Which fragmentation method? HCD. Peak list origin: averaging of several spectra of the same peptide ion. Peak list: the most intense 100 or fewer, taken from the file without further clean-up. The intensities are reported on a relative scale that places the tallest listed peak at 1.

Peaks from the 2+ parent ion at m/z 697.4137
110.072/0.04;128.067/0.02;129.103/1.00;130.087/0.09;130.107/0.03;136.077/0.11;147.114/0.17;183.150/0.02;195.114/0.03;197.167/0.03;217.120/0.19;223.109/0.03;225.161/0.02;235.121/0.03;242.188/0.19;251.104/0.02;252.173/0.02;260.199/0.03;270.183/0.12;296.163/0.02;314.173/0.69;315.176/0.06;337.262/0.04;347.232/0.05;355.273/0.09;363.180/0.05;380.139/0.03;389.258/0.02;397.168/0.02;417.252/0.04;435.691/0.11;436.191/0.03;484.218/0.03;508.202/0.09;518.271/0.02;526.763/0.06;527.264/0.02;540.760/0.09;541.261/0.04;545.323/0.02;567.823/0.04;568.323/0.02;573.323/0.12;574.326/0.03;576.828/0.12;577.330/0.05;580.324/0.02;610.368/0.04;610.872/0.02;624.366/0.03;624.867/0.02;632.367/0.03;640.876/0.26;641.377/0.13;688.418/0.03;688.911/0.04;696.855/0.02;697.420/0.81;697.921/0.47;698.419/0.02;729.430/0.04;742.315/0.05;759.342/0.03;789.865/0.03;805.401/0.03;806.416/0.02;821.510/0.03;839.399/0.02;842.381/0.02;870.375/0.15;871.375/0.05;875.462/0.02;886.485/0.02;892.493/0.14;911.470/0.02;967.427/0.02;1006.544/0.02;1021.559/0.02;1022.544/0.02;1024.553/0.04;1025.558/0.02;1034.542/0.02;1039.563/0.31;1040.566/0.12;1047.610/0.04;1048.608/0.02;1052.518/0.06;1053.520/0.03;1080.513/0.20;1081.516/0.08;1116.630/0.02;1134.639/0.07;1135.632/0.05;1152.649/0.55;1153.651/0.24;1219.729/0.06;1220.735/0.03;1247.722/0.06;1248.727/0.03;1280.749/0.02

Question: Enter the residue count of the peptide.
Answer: Peptide length = 11 residues.

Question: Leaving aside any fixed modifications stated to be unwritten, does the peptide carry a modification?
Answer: Yes. Reportable: oxidation on E8.

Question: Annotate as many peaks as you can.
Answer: y1-H2O = 129.103 | y1-NH3 = 130.087 | y1-H2O 13C = 130.107 | imm Y = 136.077 | y1 = 147.114 | b2-NH3 = 225.161 | b2 = 242.188 | y2 = 260.199 | b3-H2O = 337.262 | b3 = 355.273 | KLF internal = 389.258 | b9++ = 567.823 | b9++ 13C = 568.323 | y5 = 573.323 | y5 13C = 574.326 | y9++ = 576.828 | y9++ 13C = 577.330 | LFYR internal = 580.324 | b10++ = 624.366 | b10++ 13C = 624.867 | y10-NH3++ = 632.367 | y10++ = 640.876 | y10++ 13C = 641.377 | prec-H2O++ = 688.418 | prec-NH3++ = 688.911 | prec++ = 697.420 | prec++ 13C = 697.921 | prec++ 13C2 = 698.419 | y6 = 729.430 | b6 = 821.510 | y7-NH3 = 875.462 | y7 = 892.493 | y8-H2O = 1021.559 | y8-NH3 = 1022.544 | y8 = 1039.563 | y8 13C = 1040.566 | b9-H2O = 1116.630 | b9 = 1134.639 | b9 13C = 1135.632 | y9 = 1152.649 | y9 13C = 1153.651 | a10 = 1219.729 | a10 13C = 1220.735 | b10 = 1247.722 | b10 13C = 1248.727 | y10 = 1280.749

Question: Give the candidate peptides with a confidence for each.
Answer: IKLFYRPE(+15.99)ALK - 0.99

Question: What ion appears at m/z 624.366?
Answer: Peak at m/z 624.366, assigned b10++: the first 10 residues (IKLFYRPEAL), charge 2+.

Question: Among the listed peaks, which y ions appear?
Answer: y1, y2, y5, y6, y7, y8, y9 and y10.

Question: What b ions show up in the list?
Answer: b2, b3, b6, b9 and b10.